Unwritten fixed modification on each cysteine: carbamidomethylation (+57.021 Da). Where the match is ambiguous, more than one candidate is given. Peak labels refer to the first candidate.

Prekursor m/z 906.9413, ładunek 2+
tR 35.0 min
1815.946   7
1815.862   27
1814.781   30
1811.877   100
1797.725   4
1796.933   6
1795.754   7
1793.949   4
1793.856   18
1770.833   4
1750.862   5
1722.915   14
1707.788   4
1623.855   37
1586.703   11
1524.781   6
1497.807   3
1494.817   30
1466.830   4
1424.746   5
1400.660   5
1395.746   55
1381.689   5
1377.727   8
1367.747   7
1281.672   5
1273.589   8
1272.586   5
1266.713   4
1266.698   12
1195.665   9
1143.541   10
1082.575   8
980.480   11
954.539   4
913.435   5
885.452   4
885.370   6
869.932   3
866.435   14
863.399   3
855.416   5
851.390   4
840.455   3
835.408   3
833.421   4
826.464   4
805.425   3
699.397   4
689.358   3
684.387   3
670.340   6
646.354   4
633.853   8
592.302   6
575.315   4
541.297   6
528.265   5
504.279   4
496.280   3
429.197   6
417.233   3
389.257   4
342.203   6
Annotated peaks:
b3	342.203
y3	389.257
y4	504.279
b6	541.297
y5	575.315
y6	646.354
b7	670.340
y8	866.435
y9	980.480
y10	1143.541
y11	1272.586
y13	1400.660
y15	1586.703
Suggested sequence: LLDAGAEYNGYAADLTR, fairly high, 90%
Monoisotopic mass: 1811.8690 Da
Intensity explained: 14%
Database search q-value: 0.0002

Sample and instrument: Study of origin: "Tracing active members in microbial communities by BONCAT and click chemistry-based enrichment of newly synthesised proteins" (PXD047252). Species in the dataset: Saccharomyces cerevisiae and Escherichia coli str. K-12 substr. W3110. Ball-mill lysis, acetone or methanol/chloroform protein extraction, click-chemistry biotin tagging, enrichment on amino acid-blocked streptavidin beads with DTT elution, FASP tryptic digestion; nanoLC timsTOF Pro in PASEF mode. Sample conditions: extract: newly synthesised protein eluate (amino acid-blocked streptavidin beads). Enzyme used for proteolysis: trypsin. Measured on Bruker Daltonics timsTOF series.